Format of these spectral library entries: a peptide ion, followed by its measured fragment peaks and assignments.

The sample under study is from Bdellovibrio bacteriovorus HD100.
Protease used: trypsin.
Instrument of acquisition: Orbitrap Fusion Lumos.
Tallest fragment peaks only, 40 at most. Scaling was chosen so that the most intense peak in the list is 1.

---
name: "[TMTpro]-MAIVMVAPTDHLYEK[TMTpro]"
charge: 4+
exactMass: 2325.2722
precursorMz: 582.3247
Mz: [203.121,226.822,230.169,231.115,251.150,305.214,354.141,360.226,387.217,388.287,408.259,423.197,436.256,451.192,451.319,497.287,507.291,517.731,536.282,537.297,564.276,580.361,592.378,620.375,635.312,636.372,644.844,653.850,689.368,719.443,727.337,738.409,739.407,743.423,773.427,850.483,854.480,856.507,993.571,1306.691]
ab: [0.108,0.375,0.048,0.090,0.043,0.118,0.043,0.073,0.122,0.092,0.044,0.055,0.168,0.129,0.323,0.117,0.603,0.065,0.081,0.061,0.134,0.256,0.072,1.000,0.044,0.223,0.043,0.381,0.307,0.755,0.062,0.095,0.127,0.482,0.091,0.283,0.087,0.216,0.051,0.043]
assignment: ["int. VM-CO",null,null,"int. VM","int. HL","whole tag","int. TDH",null,null,null,"a1",null,"b1","int. PTDH","y1","y5^2","b2",null,null,null,"int. PTDHL","y2","a3","b3",null,null,"y8-H2O^2","y8^2","y9^2","b4","int. PTDHLY",null,null,"y3",null,"b5",null,"y4","y5","y8"]
Posterior probability: 99%

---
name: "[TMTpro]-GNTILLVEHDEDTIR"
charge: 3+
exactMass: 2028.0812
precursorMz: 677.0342
Mz: [175.119,181.097,226.821,245.076,376.201,389.250,403.722,413.202,417.719,426.724,452.283,453.255,467.253,488.318,524.766,539.314,575.350,577.326,632.371,653.340,654.342,690.409,733.419,748.346,751.395,803.494,808.415,824.449,834.440,852.441,885.403,945.497,951.510,963.509,1014.447,1060.525,1066.537,1078.535,1113.515,1177.602]
ab: [0.077,0.061,0.048,0.069,0.045,0.104,0.077,0.068,0.098,0.052,0.094,0.070,0.052,0.059,0.052,0.086,0.105,0.102,0.372,0.057,1.000,0.091,0.344,0.038,0.042,0.069,0.055,0.045,0.437,0.265,0.042,0.065,0.066,0.145,0.058,0.083,0.056,0.352,0.051,0.070]
assignment: ["y1",null,null,null,null,"y3",null,null,null,null,null,null,null,null,null,null,null,"b3","b9-H2O^2",null,null,"b4",null,"y6",null,"b5",null,null,"y14^2",null,"y7",null,null,null,"y8",null,null,null,"y9",null]
Posterior probability: 99%

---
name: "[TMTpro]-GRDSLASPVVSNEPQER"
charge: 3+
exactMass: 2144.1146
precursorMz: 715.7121
Mz: [226.810,226.825,230.170,317.186,477.107,482.281,494.236,496.278,512.246,513.804,529.272,529.798,535.797,544.803,580.340,594.339,643.875,683.897,687.385,710.038,744.407,772.359,808.928,859.391,958.456,983.986,992.496,992.998,994.503,1007.496,1008.487,1010.005,1057.517,1154.582,1241.621,1268.839,1269.840,1272.839,1274.843,1512.767]
ab: [0.123,1.000,0.088,0.129,0.077,0.098,0.115,0.262,0.172,0.166,0.646,0.082,0.138,0.089,0.167,0.371,0.225,0.260,0.077,0.162,0.136,0.155,0.234,0.599,0.380,0.147,0.396,0.937,0.457,0.132,0.132,0.121,0.133,0.325,0.100,0.129,0.231,0.179,0.156,0.082]
assignment: [null,null,null,"b3^2",null,null,null,"b7^2","y4-NH3",null,"y4",null,"b8-H2O^2","b8^2",null,"b9^2","b10^2",null,"b11^2","precursor-NH3^3","b12^2","y6","b13^2","y7","y8",null,null,null,null,null,null,null,"y9","y10","y11",null,null,null,null,"y14"]
Posterior probability: 99%

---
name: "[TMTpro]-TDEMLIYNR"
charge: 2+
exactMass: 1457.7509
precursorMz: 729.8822
Mz: [226.824,230.170,272.135,289.161,305.214,399.712,418.170,435.198,451.319,452.225,520.773,521.289,565.307,566.346,650.329,720.875,780.367,781.372,809.431,866.459,893.452,894.454,938.475,1006.539,1007.540,1053.505,1154.550,1226.579,1229.596,1280.591,1283.611,1284.607,1286.613,1297.620,1300.628,1301.630,1303.638,1327.625,1329.628,1331.636]
ab: [0.320,0.081,0.115,0.048,0.049,0.049,0.050,0.069,0.067,0.110,0.044,0.123,0.066,0.052,0.134,0.088,0.075,0.287,0.191,0.044,0.099,0.284,0.574,0.045,0.172,0.091,0.069,0.069,0.091,0.184,0.073,0.105,0.186,0.750,0.074,0.697,1.000,0.058,0.064,0.054]
assignment: [null,null,"y2-NH3","y2","whole tag",null,null,"y3-NH3",null,"y3",null,"b2","y4",null,"b3","precursor-H2O^2",null,"b4","y6","a5",null,"b5","y7",null,"b6","y8",null,null,null,null,null,null,null,null,null,null,null,null,null,null]
Posterior probability: 99%